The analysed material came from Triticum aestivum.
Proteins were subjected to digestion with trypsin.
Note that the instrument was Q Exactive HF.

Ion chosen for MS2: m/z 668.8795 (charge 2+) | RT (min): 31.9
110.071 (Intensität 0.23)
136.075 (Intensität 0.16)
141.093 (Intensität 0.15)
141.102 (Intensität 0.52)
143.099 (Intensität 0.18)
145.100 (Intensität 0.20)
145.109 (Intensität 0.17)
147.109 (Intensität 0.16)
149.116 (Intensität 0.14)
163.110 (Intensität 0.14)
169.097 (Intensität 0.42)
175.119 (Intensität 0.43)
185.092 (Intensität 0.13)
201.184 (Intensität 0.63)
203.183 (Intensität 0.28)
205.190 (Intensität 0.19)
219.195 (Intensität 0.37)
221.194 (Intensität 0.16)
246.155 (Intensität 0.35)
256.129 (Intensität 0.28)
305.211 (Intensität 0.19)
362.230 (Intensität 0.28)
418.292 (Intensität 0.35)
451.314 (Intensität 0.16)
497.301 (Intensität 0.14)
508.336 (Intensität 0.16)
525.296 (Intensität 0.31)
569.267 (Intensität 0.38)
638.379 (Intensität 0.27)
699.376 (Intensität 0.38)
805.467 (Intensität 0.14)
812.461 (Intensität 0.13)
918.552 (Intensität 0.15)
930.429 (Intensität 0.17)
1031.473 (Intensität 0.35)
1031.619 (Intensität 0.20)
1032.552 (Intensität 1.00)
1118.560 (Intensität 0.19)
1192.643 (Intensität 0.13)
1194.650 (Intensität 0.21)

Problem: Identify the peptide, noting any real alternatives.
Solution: (itraq8)-GYLPVQEAR
Match probability: 0.99

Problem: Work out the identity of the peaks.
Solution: {"y1": 175.119, "y6": 699.376, "y2": 246.155, "b2": 525.296, "b1": 362.230, "b3": 638.379, "whole tag": 305.211, "imm(Y)": 136.075, "a2": 497.301, "y7": 812.461}

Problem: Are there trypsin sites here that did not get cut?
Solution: No missed cleavages.

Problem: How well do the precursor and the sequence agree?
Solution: m/z (calc) = 668.8800; error = -0.7 ppm.